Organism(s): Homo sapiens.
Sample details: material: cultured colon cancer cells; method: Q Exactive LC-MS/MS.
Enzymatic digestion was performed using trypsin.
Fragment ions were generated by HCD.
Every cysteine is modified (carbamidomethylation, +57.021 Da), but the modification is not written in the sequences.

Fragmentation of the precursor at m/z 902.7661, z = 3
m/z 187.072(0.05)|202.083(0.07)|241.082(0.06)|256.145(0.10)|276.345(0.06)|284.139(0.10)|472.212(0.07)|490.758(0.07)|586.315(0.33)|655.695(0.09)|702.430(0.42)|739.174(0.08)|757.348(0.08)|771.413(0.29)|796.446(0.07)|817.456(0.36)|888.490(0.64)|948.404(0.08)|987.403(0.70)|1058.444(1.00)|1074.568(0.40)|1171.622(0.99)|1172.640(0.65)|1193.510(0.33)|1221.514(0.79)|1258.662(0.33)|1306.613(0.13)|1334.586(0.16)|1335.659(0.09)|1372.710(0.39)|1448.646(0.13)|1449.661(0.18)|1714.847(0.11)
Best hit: RLEENDDDAYLNSPWADNTALKR [0.99]
PTMs: none | Intensity explained: 80% | Source protein: Cilia- and flagella-associated protein 298 (CFAP298, P57076) | Position in protein: 255-277 | Neutral mass: 2705.276 Da
Peak assignments: b9+ = 1058.44, y10+ = 1171.62, b10+ = 1221.51, b8+ = 987.40, y8+ = 888.49, y6+ = 702.43, y9+ = 1074.57, y12+ = 1372.71, y7+ = 817.46, y11+ = 1258.66, y10++ = 586.32, a10+ = 1193.51, b12+ isotope = 1449.66, b11+ = 1334.59, b12+ = 1448.65, internal PW-CO = 256.15, internal PW = 284.14, b6+ = 757.35, internal NS = 202.08, internal DA = 187.07